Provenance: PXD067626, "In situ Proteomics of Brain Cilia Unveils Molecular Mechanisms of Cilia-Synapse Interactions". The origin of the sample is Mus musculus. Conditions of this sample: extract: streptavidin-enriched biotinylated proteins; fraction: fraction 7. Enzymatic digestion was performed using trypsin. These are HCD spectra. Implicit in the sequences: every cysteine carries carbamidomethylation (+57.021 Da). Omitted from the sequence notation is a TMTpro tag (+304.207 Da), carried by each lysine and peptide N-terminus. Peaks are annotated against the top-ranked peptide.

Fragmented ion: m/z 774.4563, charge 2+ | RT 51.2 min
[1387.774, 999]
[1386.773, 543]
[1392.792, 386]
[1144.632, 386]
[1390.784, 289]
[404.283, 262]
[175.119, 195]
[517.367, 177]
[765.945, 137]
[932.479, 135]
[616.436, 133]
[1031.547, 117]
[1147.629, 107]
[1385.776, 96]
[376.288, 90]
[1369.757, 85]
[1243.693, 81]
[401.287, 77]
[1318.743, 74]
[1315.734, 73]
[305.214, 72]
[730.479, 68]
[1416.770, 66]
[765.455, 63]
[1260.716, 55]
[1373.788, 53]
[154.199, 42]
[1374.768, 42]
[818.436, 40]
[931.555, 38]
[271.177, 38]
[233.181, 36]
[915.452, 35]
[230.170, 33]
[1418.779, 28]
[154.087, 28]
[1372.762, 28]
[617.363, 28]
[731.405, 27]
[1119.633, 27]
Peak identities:
ion	m/z
y1	175.12
y3	401.29
y5	617.36
y6	731.41
y7	818.44
y8	932.48
y9	1031.55
y10	1144.63
b1	404.28
b2	517.37
b3	616.44
b4	730.48
b6	931.56
b8	1147.63
b9	1260.72
b10	1373.79
y2-17	271.18
y8-17	915.45
b9-17	1243.69
a1	376.29
a8	1119.63
parent-18^2	765.46
parent-17^2	765.95
whole tag	305.21
Best candidate: VLVNSNSELIR [very strong]
Elemental formula: C61[13C]7H119N17[15N]2O21
Precursor mass error: -1.5 ppm
Share of listed intensity explained: 46%
Backbone bonds with an ion: 9 of 10
Termini: one end was not made by the enzyme
Order taken from the database: S7-E8